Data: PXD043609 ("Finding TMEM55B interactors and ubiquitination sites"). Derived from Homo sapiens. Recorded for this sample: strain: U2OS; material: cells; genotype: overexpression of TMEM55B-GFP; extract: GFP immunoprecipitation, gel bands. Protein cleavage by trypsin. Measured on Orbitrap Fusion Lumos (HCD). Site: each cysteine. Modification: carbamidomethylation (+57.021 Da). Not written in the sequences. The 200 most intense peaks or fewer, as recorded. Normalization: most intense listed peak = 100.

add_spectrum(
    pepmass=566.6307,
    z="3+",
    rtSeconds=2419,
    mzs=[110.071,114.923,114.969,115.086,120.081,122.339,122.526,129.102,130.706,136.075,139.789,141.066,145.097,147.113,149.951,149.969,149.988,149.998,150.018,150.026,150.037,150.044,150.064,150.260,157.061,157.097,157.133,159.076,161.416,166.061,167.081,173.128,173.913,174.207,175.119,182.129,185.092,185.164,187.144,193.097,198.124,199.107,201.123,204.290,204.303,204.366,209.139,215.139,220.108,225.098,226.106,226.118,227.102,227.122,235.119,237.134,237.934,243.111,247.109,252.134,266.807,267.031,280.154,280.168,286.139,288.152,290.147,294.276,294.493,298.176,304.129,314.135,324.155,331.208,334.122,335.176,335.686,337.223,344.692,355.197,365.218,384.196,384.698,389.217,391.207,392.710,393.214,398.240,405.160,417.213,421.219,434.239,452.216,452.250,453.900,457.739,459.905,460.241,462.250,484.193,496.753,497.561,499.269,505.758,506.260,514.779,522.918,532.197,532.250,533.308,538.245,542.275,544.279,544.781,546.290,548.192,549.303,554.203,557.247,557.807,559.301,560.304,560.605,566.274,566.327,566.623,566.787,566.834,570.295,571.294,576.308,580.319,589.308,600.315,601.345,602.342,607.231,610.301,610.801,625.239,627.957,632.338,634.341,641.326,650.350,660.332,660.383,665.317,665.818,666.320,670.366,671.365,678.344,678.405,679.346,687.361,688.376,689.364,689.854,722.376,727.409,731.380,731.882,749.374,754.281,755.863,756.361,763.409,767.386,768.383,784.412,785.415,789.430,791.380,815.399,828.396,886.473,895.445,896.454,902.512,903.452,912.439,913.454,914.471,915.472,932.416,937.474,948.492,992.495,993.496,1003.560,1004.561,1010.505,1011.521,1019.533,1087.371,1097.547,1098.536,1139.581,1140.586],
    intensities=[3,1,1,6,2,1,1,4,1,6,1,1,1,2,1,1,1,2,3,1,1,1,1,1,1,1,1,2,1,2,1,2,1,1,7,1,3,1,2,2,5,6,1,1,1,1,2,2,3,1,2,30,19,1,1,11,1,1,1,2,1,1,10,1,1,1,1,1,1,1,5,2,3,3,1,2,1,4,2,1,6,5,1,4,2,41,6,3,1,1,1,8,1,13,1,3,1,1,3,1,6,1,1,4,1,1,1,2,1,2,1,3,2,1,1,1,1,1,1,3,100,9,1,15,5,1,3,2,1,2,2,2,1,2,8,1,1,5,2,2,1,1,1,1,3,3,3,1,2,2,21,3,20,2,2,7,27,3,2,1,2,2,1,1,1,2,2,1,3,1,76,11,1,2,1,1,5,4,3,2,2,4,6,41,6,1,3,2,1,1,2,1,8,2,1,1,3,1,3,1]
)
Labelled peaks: 175.119 (y1 +R), 331.208 (y3 +GV), 462.250 (y4 +M), 559.301 (y5 +P), 280.154 (y5^2), 687.361 (y6 +Q), 784.412 (y7 +P), 392.710 (y7^2), 913.454 (y8 +E), 1010.505 (y9 +P), 505.758 (y9^2), 1097.547 (y10 +S), 731.380 (y14^2), 237.134 (b2 +VH), 391.207 (b4 +PG), 601.345 (b6 +PL), 688.376 (b7 +S), 344.692 (b7^2), 914.471 (b9 +PE), 457.739 (b9^2), 1139.581 (b11 +PQ), 570.295 (b11^2), 542.275 (y5-17), 767.386 (y7-17), 384.196 (y7-17^2), 895.445 (y8-18), 992.495 (y9-18), 496.753 (y9-18^2), 722.376 (y14-18^2), 670.366 (b7-18), 335.686 (b7-18^2), 209.139 (a2), 660.383 (a7), 886.473 (a9), 129.102 (int GV-28), 157.097 (int GV), 167.081 (int SP-18), 173.128 (int LS-28), 185.092 (int SP), 198.124 (int PQ-28), 199.107 (int PE-28), 201.123 (int LS), 226.118 (int PQ), 227.102 (int PE), 235.119 (int HP), 252.134 (int PGP), 298.176 (int PLS), 314.135 (int SPE), 324.155 (int PEP), 355.197 (int GPLS), 365.218 (int PGPL), 452.216 (int PEPQ), 452.250 (int PGPLS), 549.303 (int PGPLSP), 610.301 (int PQPMGV), 110.071 (Imm-H), 227.122 (int PQ+i), 384.698 (y7-17^2+i), 393.214 (y7^2+i), 506.260 (y9^2+i), 560.304 (y5+i), 602.342 (b6+i), 671.365 (b7-18+i), 731.882 (y14^2+i), 768.383 (y7-17+i), 785.415 (y7+i), 896.454 (y8-18+i), 915.472 (b9+i), 993.496 (y9-18+i), 1140.586 (b11+i)
Best candidate: VHPGPLSPEPQPMGVR (almost certain, 99%)
PTMs: none
Intensity explained: 70%
Bonds covered: 11 of 15
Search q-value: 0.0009
Species: Homo sapiens
Termini: one end was not made by the enzyme
Order not shown by the fragments: V1-H2, P3-G4, P5-L6, G14-V15